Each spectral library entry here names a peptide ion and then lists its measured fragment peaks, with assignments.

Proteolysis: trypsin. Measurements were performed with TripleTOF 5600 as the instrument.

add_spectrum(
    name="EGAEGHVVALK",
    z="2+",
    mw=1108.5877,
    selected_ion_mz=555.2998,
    peak_mz=[102.057, 110.072, 129.102, 130.087, 147.112, 156.104, 167.095, 187.073, 195.082, 201.121, 223.108, 260.195, 294.155, 306.116, 324.137, 331.237, 359.168, 388.219, 430.306, 452.190, 464.257, 490.781, 529.369, 535.221, 546.298, 551.258, 563.223, 581.228, 634.302, 652.297, 662.287, 680.297, 723.445, 750.434, 751.407, 760.400, 761.367, 779.367, 832.402, 850.405, 852.488, 862.448, 880.451, 881.466, 923.517, 945.476, 963.494],
    ab=[1153, 1153, 1537, 3852, 3457, 1153, 1345, 1728, 1153, 5331, 1345, 1921, 3662, 1728, 1345, 2113, 1164, 5180, 2113, 1345, 1921, 1356, 2881, 3457, 9999, 1355, 6733, 2125, 2315, 1345, 3650, 2306, 4235, 1153, 2081, 961, 3855, 1562, 3034, 1921, 1345, 768, 768, 972, 1164, 1345, 1537],
    ion=["", "imm. H", "y1-H2O", "y1-NH3", "y1", "", "", "b2", "", "", "", "y2", "GHV internal", "", "", "y3", "", "", "y4", "", "", "y10^2", "y5", "", "precursor-H2O^2", "", "b6-H2O", "b6", "", "", "b7-H2O", "b7", "y7", "", "", "", "b8-H2O", "b8", "b9-H2O", "b9", "y8", "", "", "", "y9", "b10-H2O", "b10"]
)
Est. probability: 99%

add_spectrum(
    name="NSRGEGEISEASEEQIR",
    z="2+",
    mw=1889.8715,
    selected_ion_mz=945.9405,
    peak_mz=[115.089, 184.134, 190.053, 258.112, 324.123, 358.192, 367.269, 399.243, 416.256, 417.149, 417.181, 516.258, 544.202, 544.249, 545.297, 569.252, 702.316, 730.304, 744.443, 744.490, 745.346, 753.357, 761.414, 832.422, 850.500, 937.433, 937.898, 937.962, 942.864, 942.917, 962.456, 1030.500, 1048.470, 1059.474, 1109.504, 1161.477, 1161.558, 1161.614, 1217.560, 1290.625, 1346.582, 1347.644, 1475.634, 1476.640, 1487.726, 1533.696, 1575.659, 1603.650, 1603.712, 1747.863, 1854.845, 1872.856, 1882.894, 1988.590],
    ab=[1428, 6430, 1428, 1428, 1428, 1428, 1428, 1428, 4284, 714, 714, 1428, 714, 1428, 5712, 1428, 1428, 2856, 1428, 1428, 1428, 2142, 1428, 4585, 3503, 5620, 2856, 2142, 4284, 2859, 1428, 1743, 2898, 7143, 1428, 714, 2859, 2142, 1428, 2142, 7143, 7895, 1428, 3571, 1428, 7143, 1428, 1428, 1428, 714, 3315, 9999, 714, 760],
    ion=["", "", "", "", "", "", "", "y3-NH3", "y3", "", "", "a5", "", "b5", "y4", "", "a7", "b7", "", "", "", "", "", "y7", "", "precursor-NH3^2", "", "", "", "", "", "y9-H2O", "y9", "b10", "", "", "y10", "", "b12", "y11", "b13", "y12", "b14", "", "", "y14", "", "", "b15", "", "", "", "", ""]
)
Est. probability: 99%

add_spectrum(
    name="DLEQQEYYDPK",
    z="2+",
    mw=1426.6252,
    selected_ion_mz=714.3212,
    peak_mz=[110.073, 129.102, 147.076, 158.096, 183.113, 201.123, 211.117, 222.087, 226.153, 240.097, 244.164, 257.119, 258.109, 270.105, 283.123, 284.102, 335.166, 341.140, 359.194, 368.157, 436.202, 468.217, 486.224, 497.192, 522.253, 585.205, 596.268, 600.261, 614.295, 656.805, 677.309, 681.253, 685.322, 743.317, 809.304, 814.367, 827.324, 837.352, 906.369, 909.436, 942.412, 1014.493, 1052.469, 1053.454, 1069.418, 1069.489, 1070.487, 1076.422, 1100.481, 1184.445, 1184.507, 1199.521, 1322.571, 1362.525, 1384.573, 1458.572, 1488.022, 1591.672, 1734.834, 1820.763, 1889.866, 1891.538, 1902.636, 1904.671, 1921.836],
    ab=[2563, 2990, 1282, 1282, 1282, 5488, 1282, 1709, 1282, 2563, 9999, 2136, 1709, 1282, 1282, 879, 879, 1612, 4772, 2162, 854, 1282, 2563, 1604, 2990, 1282, 1570, 1282, 2290, 1282, 2563, 1709, 3847, 1709, 1709, 8998, 1282, 1282, 879, 1282, 7265, 854, 1711, 2136, 1709, 854, 5361, 854, 854, 1307, 1734, 5556, 920, 854, 854, 854, 854, 854, 427, 427, 427, 427, 427, 427, 455],
    ion=["", "y1-H2O", "", "", "", "a2", "", "", "y2-H2O", "EQ-H2O internal", "y2", "", "EQ internal", "", "", "", "", "", "y3", "", "", "b4-H2O", "b4", "", "y4", "", "b5-H2O", "y9^2", "", "y10^2", "", "", "y5", "b6", "", "y6", "", "", "b7", "", "y7", "", "y8-H2O", "y8-NH3", "", "", "y8", "", "", "", "", "y9", "", "", "", "", "", "", "", "", "", "", "", "", ""]
)
Est. probability: 99%

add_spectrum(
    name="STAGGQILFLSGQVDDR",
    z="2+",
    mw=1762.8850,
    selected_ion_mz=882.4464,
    peak_mz=[113.071, 120.081, 130.079, 143.120, 178.051, 186.098, 197.128, 202.077, 242.113, 250.117, 277.121, 282.107, 290.144, 296.120, 309.121, 356.162, 359.178, 405.154, 428.256, 466.208, 484.197, 486.268, 502.223, 540.313, 587.326, 597.306, 598.268, 615.309, 629.327, 689.314, 692.363, 776.356, 820.378, 847.471, 857.444, 871.413, 875.458, 876.415, 889.442, 890.433, 988.543, 1036.497, 1037.517, 1057.566, 1075.569, 1076.599, 1078.546, 1097.442, 1101.547, 1149.579, 1150.643, 1239.542, 1262.678, 1262.762, 1263.734, 1265.556, 1359.706, 1373.731, 1390.733, 1440.595, 1447.776, 1504.778, 1504.859, 1505.758, 1984.979],
    ab=[480, 720, 480, 480, 480, 480, 480, 480, 1200, 720, 720, 480, 960, 480, 720, 720, 720, 960, 720, 1440, 720, 720, 2641, 720, 960, 1440, 960, 1994, 720, 3120, 1440, 7377, 1200, 961, 960, 1680, 975, 1680, 4587, 2641, 1920, 9999, 2881, 960, 961, 720, 720, 720, 720, 9843, 973, 720, 2656, 494, 720, 480, 1289, 720, 960, 480, 1440, 960, 240, 480, 255],
    ion=["", "imm. F", "", "", "", "", "", "", "b3-H2O", "", "", "", "y2", "", "", "b5-H2O", "", "", "", "", "", "", "b6", "", "", "b7-H2O", "", "b7", "", "y6", "", "y7", "", "", "b9-H2O", "y8-H2O", "b9", "", "y8", "", "b10", "y9", "", "b11-H2O", "b11", "", "", "", "", "y10", "", "", "y11", "", "", "", "b14", "y12-NH3", "y12", "", "y13", "y14", "", "", ""]
)
Est. probability: 99%

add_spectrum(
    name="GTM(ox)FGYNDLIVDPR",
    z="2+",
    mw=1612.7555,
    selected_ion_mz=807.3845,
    peak_mz=[110.068, 120.073, 143.119, 159.078, 169.133, 183.079, 183.149, 186.081, 197.127, 207.117, 268.113, 271.113, 272.172, 306.110, 310.181, 316.149, 344.169, 347.187, 387.194, 399.216, 425.190, 457.223, 458.242, 475.221, 486.260, 499.178, 530.322, 575.226, 585.324, 599.371, 633.273, 638.203, 645.289, 651.281, 655.270, 709.328, 712.445, 756.355, 766.363, 798.375, 827.438, 837.411, 838.397, 941.488, 985.500, 1032.463, 1053.477, 1056.966, 1104.584, 1110.530, 1122.594, 1161.543, 1161.625, 1203.543, 1227.591, 1227.645, 1269.490, 1272.493, 1306.558, 1308.667, 1314.486, 1342.600, 1439.590, 1467.650, 1526.768, 1547.763, 1997.790],
    ab=[416, 416, 416, 624, 624, 416, 416, 416, 624, 624, 832, 832, 9999, 1248, 781, 832, 624, 624, 833, 624, 832, 832, 832, 624, 1248, 1456, 833, 1041, 624, 900, 1456, 624, 624, 832, 624, 2351, 1041, 875, 832, 1249, 1312, 624, 624, 1457, 624, 416, 416, 416, 624, 624, 738, 1677, 1041, 416, 416, 416, 416, 416, 416, 2301, 416, 832, 416, 416, 718, 416, 221],
    ion=["", "", "", "b2", "", "", "", "", "", "", "", "", "y2", "b3", "", "", "", "", "y3", "", "", "", "", "", "y4", "", "", "", "", "", "", "", "", "", "", "", "y6", "", "", "precursor-H2O^2", "", "", "", "y8", "", "", "", "", "y9", "", "", "", "", "", "b11", "", "", "", "", "y11", "", "b12", "", "", "", "", ""]
)
Est. probability: 99%

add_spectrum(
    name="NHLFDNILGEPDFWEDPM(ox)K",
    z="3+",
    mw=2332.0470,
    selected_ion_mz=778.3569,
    peak_mz=[102.058, 110.071, 129.100, 136.080, 141.101, 147.116, 159.081, 171.113, 213.089, 235.083, 245.096, 252.110, 300.157, 327.208, 347.184, 360.162, 365.197, 391.204, 427.708, 506.223, 513.262, 558.756, 571.278, 627.286, 635.270, 655.284, 675.287, 683.782, 684.306, 724.278, 731.395, 741.331, 757.356, 760.342, 769.388, 790.303, 809.381, 821.350, 822.315, 826.442, 836.396, 837.390, 838.368, 854.412, 904.421, 950.451, 967.490, 968.419, 968.515, 1024.507, 1024.527, 1025.509, 1083.452, 1108.513, 1116.484, 1136.532, 1137.507, 1153.561, 1153.573, 1162.490, 1180.495, 1180.501, 1182.440, 1291.525, 1302.561, 1303.604, 1309.526, 1348.522, 1365.626, 1366.552, 1369.593, 1393.698, 1404.585, 1415.637, 1428.980, 1429.744, 1436.713, 1454.607, 1479.663, 1479.671, 1480.636, 1827.811],
    ab=[406, 406, 338, 271, 203, 541, 338, 271, 947, 676, 473, 1236, 473, 951, 338, 1218, 1893, 3044, 474, 879, 288, 473, 478, 1221, 1326, 338, 541, 406, 676, 406, 338, 5141, 890, 812, 473, 1644, 342, 1488, 410, 609, 338, 812, 406, 8817, 662, 406, 2724, 1766, 684, 518, 2032, 879, 748, 271, 1659, 338, 271, 3925, 1075, 352, 3747, 9999, 203, 203, 1218, 406, 545, 205, 136, 3996, 203, 135, 135, 135, 135, 135, 135, 135, 474, 613, 271, 410],
    ion=["", "imm. H", "y1-H2O", "", "", "", "", "LG internal", "", "b2-NH3", "PM(ox) internal", "b2", "LGE internal", "", "b3-H2O", "", "b3", "y3", "b7^2", "y4", "", "", "", "b5", "y5", "y10^2", "", "y11^2", "", "", "", "b6", "", "", "", "PDFWED internal", "", "y6", "", "", "b7-H2O", "b7-NH3", "", "b7", "y7-CH4SO", "", "b8", "y7", "", "", "b9", "", "y8", "", "", "b10-NH3", "", "b10", "", "y9-H2O", "y9", "", "", "y10-H2O", "y11-CH4SO", "", "y10", "", "b12", "y11", "", "", "", "y12-CH4SO", "", "", "", "", "y12", "", "", "b15"]
)
Est. probability: 99%